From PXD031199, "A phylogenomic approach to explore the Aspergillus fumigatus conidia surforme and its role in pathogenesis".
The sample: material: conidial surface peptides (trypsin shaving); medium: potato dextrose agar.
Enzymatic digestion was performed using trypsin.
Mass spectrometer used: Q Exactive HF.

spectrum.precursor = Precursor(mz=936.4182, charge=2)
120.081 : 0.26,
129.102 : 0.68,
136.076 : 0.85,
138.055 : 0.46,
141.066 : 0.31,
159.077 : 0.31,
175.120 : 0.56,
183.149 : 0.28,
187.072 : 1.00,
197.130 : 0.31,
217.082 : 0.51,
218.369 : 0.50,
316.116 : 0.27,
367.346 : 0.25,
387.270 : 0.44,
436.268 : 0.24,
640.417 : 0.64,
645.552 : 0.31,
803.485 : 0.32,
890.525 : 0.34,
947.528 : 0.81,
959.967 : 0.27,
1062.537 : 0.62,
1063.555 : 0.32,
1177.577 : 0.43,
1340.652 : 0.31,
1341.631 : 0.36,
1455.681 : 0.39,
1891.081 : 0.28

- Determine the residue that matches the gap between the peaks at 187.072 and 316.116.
  The separation is 129.044, consistent with glutamate (E) at residue mass 129.043.

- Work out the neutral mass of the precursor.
  Multiplying (m/z − 1.00728) by 2 gives a neutral mass of 1870.822 Da.

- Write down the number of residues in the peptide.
  Its length is 17 residues.

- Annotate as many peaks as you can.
  175.120 is y1+; 387.270 is y3+; 640.417 is y6+; 803.485 is y7+; 890.525 is y8+; 947.528 is y9+; 1062.537 is y10+; 1177.577 is y11+; 1340.652 is y12+; 1455.681 is y13+; 187.072 is b2+; 316.116 is b3+; 159.077 is a2+; 197.130 is int PV; 217.082 is int TD; 136.076 is imm Y

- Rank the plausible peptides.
  ADETDYDDGSYGPVLVR - very strong, 99%

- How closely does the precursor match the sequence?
  Referenced to the computed m/z of 936.4183, the error is -0.1 ppm.